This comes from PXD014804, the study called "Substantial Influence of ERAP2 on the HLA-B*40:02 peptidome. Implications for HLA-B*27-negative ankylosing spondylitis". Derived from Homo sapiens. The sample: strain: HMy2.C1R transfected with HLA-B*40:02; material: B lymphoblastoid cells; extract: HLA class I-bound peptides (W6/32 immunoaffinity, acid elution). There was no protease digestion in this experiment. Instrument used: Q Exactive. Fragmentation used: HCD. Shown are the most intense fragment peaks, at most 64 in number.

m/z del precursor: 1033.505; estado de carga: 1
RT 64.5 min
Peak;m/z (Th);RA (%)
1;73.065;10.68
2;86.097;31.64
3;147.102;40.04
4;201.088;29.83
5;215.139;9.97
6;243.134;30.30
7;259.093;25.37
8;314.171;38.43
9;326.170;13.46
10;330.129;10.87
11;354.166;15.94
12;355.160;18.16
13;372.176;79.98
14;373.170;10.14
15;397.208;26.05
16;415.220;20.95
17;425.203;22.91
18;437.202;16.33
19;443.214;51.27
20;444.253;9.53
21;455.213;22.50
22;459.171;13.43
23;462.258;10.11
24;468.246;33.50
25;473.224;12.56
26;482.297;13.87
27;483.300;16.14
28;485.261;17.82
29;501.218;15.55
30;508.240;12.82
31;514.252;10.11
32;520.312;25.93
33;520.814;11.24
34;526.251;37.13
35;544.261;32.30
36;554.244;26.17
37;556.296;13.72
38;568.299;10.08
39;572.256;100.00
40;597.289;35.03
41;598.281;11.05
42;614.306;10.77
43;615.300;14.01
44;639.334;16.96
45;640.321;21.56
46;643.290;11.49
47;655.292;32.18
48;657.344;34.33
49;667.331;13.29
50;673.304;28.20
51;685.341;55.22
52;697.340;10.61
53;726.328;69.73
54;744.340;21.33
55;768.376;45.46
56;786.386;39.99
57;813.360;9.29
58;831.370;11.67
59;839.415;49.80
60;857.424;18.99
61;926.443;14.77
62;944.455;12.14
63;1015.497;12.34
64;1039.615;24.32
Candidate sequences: {"AEIEELTASA": "99%"}
Mods: none
Elemental formula: C43H72N10O19
Calculated mass: 1032.4975 Da
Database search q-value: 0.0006
Protein's organism: Homo sapiens
Residues whose order the peaks leave open: A1-E2
Annotated peaks:
| m/z | ion |
|---|---|
| 572.256 | b5 |
| 372.176 | EIE internal |
| 685.341 | b6 |
| 443.214 | b4 |
| 839.415 | b8-H2O |
| 768.376 | b7-H2O |
| 786.386 | b7 |
| 314.171 | b3 |
| 657.344 | a6 |
| 544.261 | a5 |
| 86.097 | immonium L/I |
| 201.088 | b2 |
| 554.244 | b5-H2O |
| 415.220 | a4 |
| 857.424 | b8 |
| 485.261 | IEEL internal |
| 354.166 | EIE-H2O internal |
| 501.218 | EIEE internal |
| 926.443 | b9-H2O |
| 667.331 | b6-H2O |
| 473.224 | EELT internal |
| 1015.497 | prec-H2O |
| 944.455 | b9 |
| 462.258 | y5 |